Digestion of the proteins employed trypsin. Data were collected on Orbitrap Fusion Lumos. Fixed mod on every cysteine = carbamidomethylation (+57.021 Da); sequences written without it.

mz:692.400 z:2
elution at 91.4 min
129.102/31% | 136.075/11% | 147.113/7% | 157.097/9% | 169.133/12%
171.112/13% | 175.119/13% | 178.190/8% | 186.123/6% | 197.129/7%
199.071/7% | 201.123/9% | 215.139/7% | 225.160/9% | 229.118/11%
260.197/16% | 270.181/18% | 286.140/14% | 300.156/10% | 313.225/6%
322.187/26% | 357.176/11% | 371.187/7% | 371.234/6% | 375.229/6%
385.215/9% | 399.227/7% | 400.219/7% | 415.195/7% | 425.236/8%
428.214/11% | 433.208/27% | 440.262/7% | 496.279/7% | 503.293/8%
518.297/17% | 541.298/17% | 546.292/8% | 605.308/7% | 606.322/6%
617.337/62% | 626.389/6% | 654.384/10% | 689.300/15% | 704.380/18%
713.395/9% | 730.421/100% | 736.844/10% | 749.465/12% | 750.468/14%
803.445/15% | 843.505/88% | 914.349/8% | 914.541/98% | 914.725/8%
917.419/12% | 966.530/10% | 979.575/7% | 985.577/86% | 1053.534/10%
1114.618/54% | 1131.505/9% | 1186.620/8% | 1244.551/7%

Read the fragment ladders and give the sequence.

Precursor record: m/z 692.400 | charge 2+ | neutral mass 1382.785 Da.

y series, read from the C-terminus, starting from water plus a proton (19.018):
y1 175.119: +156.101 = R
y(n) 503.293: +328.174 = a stretch of undetermined residues
y(n) 617.337: +114.044 = N
y(n) 730.421: +113.084 = L/I
y(n) 843.505: +113.084 = L/I
y(n) 914.541: +71.036 = A
y(n) 985.577: +71.036 = A
y(n) 1114.618: +129.041 = E
Last y -> MH+ (whole peptide): 269.17 = a gap that may be L/I + R (this step gives no order)

The b series is read from the N-terminus and starts from a proton (1.007):
b2 171.112: +170.105 = a gap that may be A + V, or G + L/I (this step gives no order)
b3 270.181: +99.069 = V
b4 399.227: +129.046 = E
b6 541.298: +142.071 = perhaps A + A
b7 654.384: +113.086 = L/I

These singly charged ions give only part of the sequence: {170.105}VEAALLN{328.174}R. I and L are not distinguished.

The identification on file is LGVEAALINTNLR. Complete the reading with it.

LG accounts for the 170.105 gap (calc. 170.106).
TNL accounts for the 328.174 gap (calc. 328.175).
Total: 1382.788 Da calculated, 1382.785 Da from the precursor.

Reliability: confident
Annotated peaks: 129.102 internal GV-CO, 157.097 internal GV, 171.112 b_2, 175.119 y_1, 201.123 internal VE-CO, 229.118 internal VE, 270.181 b_3, 286.140 internal GVE, 300.156 internal VEA, 357.176 internal GVEA, 385.215 y_3-NH3, 399.227 b_4, 503.293 y_4, 541.298 b_6, 617.337 y_5, 626.389 a_7, 654.384 b_7, 713.395 y_6-NH3, 730.421 y_6, 843.505 y_7, 914.541 y_8, 985.577 y_9, 1114.618 y_10